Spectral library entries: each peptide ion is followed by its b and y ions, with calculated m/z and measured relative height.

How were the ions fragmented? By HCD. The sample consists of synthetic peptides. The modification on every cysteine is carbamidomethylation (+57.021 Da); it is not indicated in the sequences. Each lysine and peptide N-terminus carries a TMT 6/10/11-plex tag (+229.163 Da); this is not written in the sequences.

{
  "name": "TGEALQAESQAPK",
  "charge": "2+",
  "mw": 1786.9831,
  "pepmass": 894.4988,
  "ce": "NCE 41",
  "Mz": [331.22, 376.28, 388.24, 473.33, 517.28, 544.37, 588.32, 672.42, 701.40, 759.46, 829.46, 888.50, 900.50, 959.54, 1029.54, 1087.59, 1116.57, 1244.63, 1315.67],
  "relInt": [200, 300, 120, 1000, 480, 150, 420, 30, 230, 70, 210, 30, 90, 40, 90, 10, 40, 40, 20],
  "label": ["b1", "y1", "b2", "y2", "b3", "y3", "b4", "y4", "b5", "y5", "b6", "y6", "b7", "y7", "b8", "y8", "b9", "b10", "b11"]
}

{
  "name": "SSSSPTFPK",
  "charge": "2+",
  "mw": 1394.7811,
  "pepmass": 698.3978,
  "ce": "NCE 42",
  "Mz": [317.20, 376.28, 404.23, 409.75, 473.33, 491.27, 578.30, 620.40, 721.44, 776.40, 818.50, 923.47, 992.56, 1079.59],
  "relInt": [200, 160, 130, 10, 1000, 220, 330, 150, 30, 220, 170, 140, 10, 10],
  "label": ["b1", "y1", "b2", "y5^2", "y2", "b3", "b4", "y3", "y4", "b6", "y5", "b7", "y7", "y8"]
}

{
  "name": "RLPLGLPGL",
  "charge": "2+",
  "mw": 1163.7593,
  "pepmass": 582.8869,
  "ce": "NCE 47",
  "Mz": [132.10, 189.12, 286.18, 355.25, 383.76, 386.27, 399.26, 440.30, 488.83, 499.36, 517.34, 596.41, 709.49, 766.51, 879.60],
  "relInt": [60, 160, 1000, 110, 670, 680, 20, 100, 30, 130, 20, 40, 110, 680, 90],
  "label": ["y1", "y2", "y3", "b4^2", "b5^2", "b1", "y4", "b6^2", "b7^2", "b2", "b8^2", "b3", "b4", "b5", "b6"]
}

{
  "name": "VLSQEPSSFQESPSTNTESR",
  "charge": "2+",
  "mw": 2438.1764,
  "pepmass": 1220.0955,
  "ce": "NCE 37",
  "Mz": [175.12, 262.15, 329.24, 442.32, 492.24, 529.35, 606.28, 657.41, 707.33, 786.46, 794.36, 891.42, 970.54, 978.45, 1107.49, 1235.55, 1332.70, 1382.62, 1653.74],
  "relInt": [150, 280, 1000, 720, 70, 410, 80, 380, 70, 930, 50, 350, 100, 340, 90, 80, 80, 60, 240],
  "label": ["y1", "y2", "b1", "b2", "y4", "b3", "y5", "b4", "y6", "b5", "y7", "y8", "b7", "y9", "y10", "y11", "b10", "y12", "y15"]
}

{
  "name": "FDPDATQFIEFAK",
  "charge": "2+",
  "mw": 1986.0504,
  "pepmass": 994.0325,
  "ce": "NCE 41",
  "Mz": [376.28, 377.24, 447.31, 492.27, 589.32, 594.38, 704.35, 723.42, 775.38, 836.51, 876.43, 983.58, 1004.49, 1151.56, 1264.64, 1393.68, 1495.80],
  "relInt": [260, 220, 170, 1000, 20, 150, 280, 100, 80, 50, 50, 30, 70, 40, 10, 10, 10],
  "label": ["y1", "b1", "y2", "b2", "b3", "y3", "b4", "y4", "b5", "y5", "b6", "y6", "b7", "b8", "b9", "b10", "y11"]
}

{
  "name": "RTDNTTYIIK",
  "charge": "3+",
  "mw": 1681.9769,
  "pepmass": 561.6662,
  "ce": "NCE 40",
  "Mz": [193.64, 244.16, 301.68, 358.70, 376.28, 386.27, 409.22, 459.75, 487.32, 489.36, 541.28, 597.82, 602.35, 602.44, 716.39, 765.51, 817.44, 866.55, 918.48, 1081.55, 1194.63],
  "relInt": [40, 20, 840, 90, 960, 50, 100, 240, 30, 1000, 200, 80, 110, 440, 40, 150, 40, 50, 140, 150, 40],
  "label": ["b1^2", "b2^2", "b3^2", "b4^2", "y1", "b1", "b5^2", "b6^2", "b2", "y2", "b7^2", "b8^2", "b3", "y3", "b4", "y4", "b5", "y5", "b6", "b7", "b8"]
}

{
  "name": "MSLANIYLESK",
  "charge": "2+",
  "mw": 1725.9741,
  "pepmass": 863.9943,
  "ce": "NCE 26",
  "Mz": [361.21, 376.28, 448.24, 463.31, 561.33, 592.35, 632.36, 705.43, 746.41, 859.49, 868.50, 981.58, 1022.55, 1095.62, 1135.64, 1166.66, 1264.68, 1279.75, 1351.71, 1366.78],
  "relInt": [450, 850, 390, 960, 520, 480, 500, 450, 560, 860, 1000, 310, 350, 440, 270, 550, 440, 190, 260, 480],
  "label": ["b1", "y1", "b2", "y2", "b3", "y3", "b4", "y4", "b5", "b6", "y5", "y6", "b7", "y7", "b8", "y8", "b9", "y9", "b10", "y10"]
}

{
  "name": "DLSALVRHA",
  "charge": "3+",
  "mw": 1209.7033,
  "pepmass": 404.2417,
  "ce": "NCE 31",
  "Mz": [227.11, 241.65, 298.19, 333.71, 345.20, 377.22, 383.21, 458.28, 482.28, 492.81, 545.31, 561.34, 595.37, 616.35, 666.40, 729.43, 753.44, 828.50],
  "relInt": [110, 110, 200, 70, 380, 40, 330, 480, 1000, 290, 570, 90, 550, 700, 210, 130, 40, 40],
  "label": ["y2", "y4^2", "y5^2", "y6^2", "b1", "y7^2", "y3", "b2", "y4", "b7^2", "b3", "b8^2", "y5", "b4", "y6", "b5", "y7", "b6"]
}

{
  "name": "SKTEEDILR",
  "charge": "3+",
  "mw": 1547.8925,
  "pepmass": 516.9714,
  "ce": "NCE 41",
  "Mz": [175.12, 288.20, 317.20, 337.73, 388.26, 401.29, 452.78, 516.31, 517.30, 574.81, 616.86, 631.36, 645.36, 774.40, 875.45, 1148.62],
  "relInt": [520, 60, 30, 30, 30, 370, 80, 100, 360, 1000, 20, 60, 70, 20, 60, 40],
  "label": ["y1", "y2", "b1", "b2^2", "b3^2", "y3", "b4^2", "y4", "b5^2", "b6^2", "y8^2", "b7^2", "y5", "y6", "y7", "b6"]
}

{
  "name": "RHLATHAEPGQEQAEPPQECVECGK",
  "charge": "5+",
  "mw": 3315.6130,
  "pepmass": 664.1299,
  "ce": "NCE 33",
  "Mz": [175.11, 297.17, 376.28, 382.55, 414.90, 433.30, 433.91, 473.28, 476.60, 508.80, 519.61, 562.30, 573.32, 585.97, 593.33, 628.99, 650.36, 661.34, 668.32, 714.39, 716.84, 722.37, 778.91, 821.44, 842.94, 878.46, 942.98, 981.47, 991.51, 1110.51, 1145.64],
  "relInt": [30, 130, 160, 30, 50, 660, 30, 150, 170, 150, 320, 300, 1000, 220, 590, 40, 200, 40, 60, 320, 370, 540, 400, 140, 240, 160, 550, 60, 30, 50, 110],
  "label": ["b2^3", "y3^2", "y1", "b8^3", "b9^3", "y2", "b10^3", "b6^2", "b11^3", "b7^2", "b12^3", "b13^3", "b8^2", "b14^3", "y3", "b15^3", "b10^2", "b16^3", "y9^2", "b11^2", "y10^2", "y4", "b12^2", "y5", "b13^2", "b14^2", "b15^2", "y6", "b16^2", "y7", "b8"]
}

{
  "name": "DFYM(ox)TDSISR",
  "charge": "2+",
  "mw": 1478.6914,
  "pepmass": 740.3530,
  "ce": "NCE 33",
  "Mz": [175.12, 262.15, 345.20, 375.24, 462.27, 492.27, 577.29, 655.33, 678.34, 802.36, 825.38, 903.41, 988.44, 1018.44, 1105.47, 1135.51, 1218.56, 1305.59],
  "relInt": [270, 40, 390, 40, 1000, 200, 130, 250, 80, 70, 10, 10, 20, 150, 80, 50, 30, 10],
  "label": ["y1", "y2", "b1", "y3", "y4", "b2", "y5", "b3", "y6", "b4", "y7", "b5", "y8", "b6", "b7", "y9", "b8", "b9"]
}